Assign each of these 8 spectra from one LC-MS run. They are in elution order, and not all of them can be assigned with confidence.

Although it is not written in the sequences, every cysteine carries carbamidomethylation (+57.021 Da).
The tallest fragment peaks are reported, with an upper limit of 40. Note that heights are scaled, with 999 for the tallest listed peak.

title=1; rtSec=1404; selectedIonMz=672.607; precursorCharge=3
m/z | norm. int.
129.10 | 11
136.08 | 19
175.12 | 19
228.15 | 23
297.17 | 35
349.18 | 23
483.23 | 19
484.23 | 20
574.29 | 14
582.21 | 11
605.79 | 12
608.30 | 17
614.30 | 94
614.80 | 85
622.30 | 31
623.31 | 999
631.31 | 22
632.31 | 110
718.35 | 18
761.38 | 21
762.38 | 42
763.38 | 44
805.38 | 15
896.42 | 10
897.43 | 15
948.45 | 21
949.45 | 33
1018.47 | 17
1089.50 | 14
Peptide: GSSGS[Phospho]PAHAESYSSGGGGQQK (prob. 35%); alternatively GSSGSPAHAES[Phospho]YSSGGGGQQK (prob. 10%); alternatively GSS[Phospho]GSPAHAESYSSGGGGQQK (prob. 5%)
Too few site-determining ions to place the modification firmly.
Peak assignments (top candidate): 129.10 y1-H2O, 136.08 imm Y, 574.29 y6, 631.31 y7, 718.35 y8, 805.38 y9

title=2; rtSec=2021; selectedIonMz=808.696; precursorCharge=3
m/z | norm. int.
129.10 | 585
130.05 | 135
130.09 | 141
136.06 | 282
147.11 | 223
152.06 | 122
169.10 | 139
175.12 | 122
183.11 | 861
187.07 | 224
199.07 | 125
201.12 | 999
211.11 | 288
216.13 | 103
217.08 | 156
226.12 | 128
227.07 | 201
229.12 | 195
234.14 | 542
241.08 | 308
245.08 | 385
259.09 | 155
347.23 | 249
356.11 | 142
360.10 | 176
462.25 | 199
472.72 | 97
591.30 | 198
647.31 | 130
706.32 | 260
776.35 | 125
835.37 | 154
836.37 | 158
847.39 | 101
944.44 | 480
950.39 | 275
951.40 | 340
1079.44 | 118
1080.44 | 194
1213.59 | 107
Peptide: [Acetyl]-AEM[Oxidation]KS[Phospho]PTKAEPATPAEAAQSDR (prob. 70%); alternatively [Acetyl]-AEM[Oxidation]KSPT[Phospho]KAEPATPAEAAQSDR (prob. 10%); alternatively [Acetyl]-AEM[Oxidation]KSPTKAEPAT[Phospho]PAEAAQSDR (prob. 5%)
Too few site-determining ions to place the modification firmly.
Peak assignments (top candidate): 175.12 y1, 472.72 y9++, 647.31 y6, 776.35 y7, 847.39 y8, 944.44 y9, 1213.59 y12

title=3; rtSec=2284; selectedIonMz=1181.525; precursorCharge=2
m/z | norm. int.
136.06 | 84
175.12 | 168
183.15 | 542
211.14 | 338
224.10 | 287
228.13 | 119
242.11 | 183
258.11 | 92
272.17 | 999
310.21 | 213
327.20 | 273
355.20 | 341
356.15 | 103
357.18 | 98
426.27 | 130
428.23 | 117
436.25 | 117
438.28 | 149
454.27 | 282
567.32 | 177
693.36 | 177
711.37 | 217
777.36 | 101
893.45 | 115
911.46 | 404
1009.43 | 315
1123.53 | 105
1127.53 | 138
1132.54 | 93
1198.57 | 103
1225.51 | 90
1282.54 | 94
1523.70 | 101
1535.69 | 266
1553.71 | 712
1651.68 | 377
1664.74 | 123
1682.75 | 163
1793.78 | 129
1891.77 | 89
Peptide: GSPIVQEPEEASEPKEESS[Phospho]PR (prob. 95%); alternatively GSPIVQEPEEASEPKEES[Phospho]SPR (prob. 5%)
Too few site-determining ions to place the modification firmly.
Peak assignments (top candidate): 175.12 y1, 183.15 PI-CO internal, 211.14 PI internal, 224.10 b3-H2O, 228.13 VQ internal, 242.11 b3, 258.11 QE internal, 272.17 y2, 310.21 PIV internal, 327.20 a4, 355.20 b4, 356.15 EPE internal, 357.18 VQE internal, 426.27 a5, 428.23 y4-H3PO4, 436.25 b5-H2O, 454.27 b5, 567.32 PIVQE internal, 693.36 b7-H2O, 711.37 b7, 777.36 y14-H3PO4++, 911.46 y8-H3PO4, 1009.43 y8, 1127.53 y10-H3PO4, 1132.54 p-H3PO4++, 1198.57 y11-H3PO4, 1225.51 y10, 1553.71 y14-H3PO4, 1651.68 y14, 1682.75 y15-H3PO4

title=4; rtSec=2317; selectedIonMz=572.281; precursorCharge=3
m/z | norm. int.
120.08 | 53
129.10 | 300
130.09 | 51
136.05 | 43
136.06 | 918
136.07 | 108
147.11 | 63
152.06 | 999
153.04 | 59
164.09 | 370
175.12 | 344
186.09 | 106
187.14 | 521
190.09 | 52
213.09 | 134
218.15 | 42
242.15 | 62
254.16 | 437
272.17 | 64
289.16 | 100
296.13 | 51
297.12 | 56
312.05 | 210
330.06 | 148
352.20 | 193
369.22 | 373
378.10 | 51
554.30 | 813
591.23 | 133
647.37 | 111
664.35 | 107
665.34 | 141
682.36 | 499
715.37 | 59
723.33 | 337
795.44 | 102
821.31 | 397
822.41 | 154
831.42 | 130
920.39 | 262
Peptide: RPSTS[Phospho]PDVLQGQPPR (prob. 50%); alternatively RPS[Phospho]TSPDVLQGQPPR (prob. 40%); alternatively RPST[Phospho]SPDVLQGQPPR (prob. 10%)
Too few site-determining ions to place the modification firmly.
Peak assignments (top candidate): 175.12 y1, 186.09 QG internal, 213.09 PD internal, 242.15 LQ internal, 254.16 b2, 272.17 y2, 352.20 y3-NH3, 369.22 y3, 554.30 y5, 591.23 b5-H2O, 665.34 y6-NH3, 682.36 y6, 723.33 b7-H3PO4, 795.44 y7, 821.31 b7, 822.41 b8-H3PO4, 920.39 b8

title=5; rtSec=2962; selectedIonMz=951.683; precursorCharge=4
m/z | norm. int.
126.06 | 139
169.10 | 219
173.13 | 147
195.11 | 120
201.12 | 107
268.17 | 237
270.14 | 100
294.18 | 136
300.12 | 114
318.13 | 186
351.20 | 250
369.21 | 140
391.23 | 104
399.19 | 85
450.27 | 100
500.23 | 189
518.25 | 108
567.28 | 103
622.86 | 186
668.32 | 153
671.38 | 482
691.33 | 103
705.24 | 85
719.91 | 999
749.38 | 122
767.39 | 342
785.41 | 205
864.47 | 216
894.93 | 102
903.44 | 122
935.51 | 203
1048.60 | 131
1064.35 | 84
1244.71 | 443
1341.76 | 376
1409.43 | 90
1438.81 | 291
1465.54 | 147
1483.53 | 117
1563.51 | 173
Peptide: TVSETPAVPPVS[Phospho]EDEDDDDDATPPPVIAPRPEHTK (prob. 45%); alternatively TVSETPAVPPVSEDEDDDDDAT[Phospho]PPPVIAPRPEHTK (prob. 45%)
Too few site-determining ions to place the modification firmly.
Peak assignments (top candidate): 169.10 PA internal, 173.13 a2, 195.11 PP internal, 201.12 b2, 268.17 PAV internal, 270.14 b3-H2O, 294.18 VPP internal, 300.12 SET-H2O internal, 318.13 SET internal, 369.21 TPAV internal, 391.23 PPPV internal, 399.19 b4-H2O, 500.23 b5-H2O, 518.25 b5, 622.86 y11++, 668.32 b7-H2O, 671.38 y12++, 719.91 y13++, 767.39 b8-H2O, 785.41 b8, 864.47 y7, 935.51 y8, 1048.60 y9, 1244.71 y11, 1341.76 y12, 1438.81 y13

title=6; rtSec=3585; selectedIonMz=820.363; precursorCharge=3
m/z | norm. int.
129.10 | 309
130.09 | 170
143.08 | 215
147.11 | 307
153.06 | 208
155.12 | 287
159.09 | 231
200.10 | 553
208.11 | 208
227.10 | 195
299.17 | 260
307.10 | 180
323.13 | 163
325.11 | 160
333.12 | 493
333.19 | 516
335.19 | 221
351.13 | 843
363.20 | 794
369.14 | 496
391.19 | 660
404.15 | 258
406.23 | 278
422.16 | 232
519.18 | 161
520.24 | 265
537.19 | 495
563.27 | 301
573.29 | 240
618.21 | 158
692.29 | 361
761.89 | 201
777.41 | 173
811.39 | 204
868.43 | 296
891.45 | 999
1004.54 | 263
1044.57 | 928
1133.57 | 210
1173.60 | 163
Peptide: [Gln->pyro-Glu]-QSS[Phospho]TADAPEAQHEPGITITEWK (prob. 35%); alternatively [Gln->pyro-Glu]-QS[Phospho]STADAPEAQHEPGITITEWK (prob. 35%); alternatively [Gln->pyro-Glu]-QSST[Phospho]ADAPEAQHEPGITITEWK (prob. 15%)
Too few site-determining ions to place the modification firmly.
Peak assignments (top candidate): 129.10 y1-H2O, 130.09 y1-NH3, 147.11 y1, 159.09 imm W, 333.19 y2, 369.14 b4-H3PO4, 563.27 y4, 692.29 PEAQHE internal, 777.41 y6, 811.39 y14-NH3++, 868.43 y15++, 1044.57 y9, 1173.60 y10

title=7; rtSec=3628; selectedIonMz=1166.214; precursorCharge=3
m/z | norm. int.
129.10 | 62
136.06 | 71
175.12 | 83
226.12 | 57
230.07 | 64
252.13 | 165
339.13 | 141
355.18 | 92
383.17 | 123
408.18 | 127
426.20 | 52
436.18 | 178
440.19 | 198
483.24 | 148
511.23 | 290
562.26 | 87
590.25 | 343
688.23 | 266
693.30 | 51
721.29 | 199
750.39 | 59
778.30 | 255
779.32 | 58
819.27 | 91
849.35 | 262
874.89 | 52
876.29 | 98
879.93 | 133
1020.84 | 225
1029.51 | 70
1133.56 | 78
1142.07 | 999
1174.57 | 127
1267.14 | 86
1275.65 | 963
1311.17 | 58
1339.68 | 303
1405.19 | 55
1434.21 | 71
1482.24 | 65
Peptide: [Gln->pyro-Glu]-QSGT[Phospho]PPGMGAPGIPGASIVGGAGGREPSTTSGGGQLNR (prob. 70%); alternatively [Gln->pyro-Glu]-QS[Phospho]GTPPGMGAPGIPGASIVGGAGGREPSTTSGGGQLNR (prob. 20%)
Too few site-determining ions to place the modification firmly.
Peak assignments (top candidate): 175.12 y1, 226.12 GAP internal, 252.13 PPG internal, 339.13 b4-H3PO4, 383.17 PPGM internal, 436.18 b5-H3PO4, 440.19 PPGMG internal, 511.23 PPGMGA internal, 590.25 b7-H3PO4, 688.23 b7, 721.29 b8-H3PO4, 819.27 b8, 849.35 b10-H3PO4, 876.29 b9, 879.93 y19++, 1029.51 y22++, 1133.56 p-H3PO4+++, 1142.07 y25++, 1174.57 y12, 1267.14 y28-NH3++, 1275.65 y28++, 1311.17 y29++, 1339.68 y30++, 1405.19 y31++, 1482.24 y33++

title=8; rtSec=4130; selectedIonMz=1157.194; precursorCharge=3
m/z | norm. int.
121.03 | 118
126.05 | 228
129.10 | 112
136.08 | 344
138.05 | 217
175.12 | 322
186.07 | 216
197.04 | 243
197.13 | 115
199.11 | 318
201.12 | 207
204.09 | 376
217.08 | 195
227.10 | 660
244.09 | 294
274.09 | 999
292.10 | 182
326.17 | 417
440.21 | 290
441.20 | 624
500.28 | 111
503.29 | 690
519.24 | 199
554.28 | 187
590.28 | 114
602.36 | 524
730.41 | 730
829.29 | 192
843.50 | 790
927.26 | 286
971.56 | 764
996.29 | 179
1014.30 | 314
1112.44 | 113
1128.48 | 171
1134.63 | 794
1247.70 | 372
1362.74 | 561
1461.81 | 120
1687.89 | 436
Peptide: KGS[Phospho]DDDGGDSPVQDIDTPEVDLYQLQVNTLR (prob. 85%)
Peak assignments: 136.08 imm Y, 175.12 y1, 197.13 PV internal, 199.11 TP internal, 217.08 DT internal, 227.10 PE internal, 244.09 QD internal, 326.17 PEV internal, 440.21 PVQD internal, 441.20 PEVD internal, 503.29 y4, 602.36 y5, 730.41 y6, 829.29 b9-H3PO4, 843.50 y7, 927.26 b9, 971.56 y8, 996.29 b10-H2O, 1014.30 b10, 1112.44 b12-H3PO4, 1134.63 y9, 1247.70 y10, 1362.74 y11, 1461.81 y12, 1687.89 y14

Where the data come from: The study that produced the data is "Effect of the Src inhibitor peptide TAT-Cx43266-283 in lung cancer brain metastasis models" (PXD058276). Source organism: Mus musculus. Conditions of this sample: extract: phosphopeptides (titanium dioxide enrichment). Digestion protease: trypsin. The spectra were recorded on Q Exactive.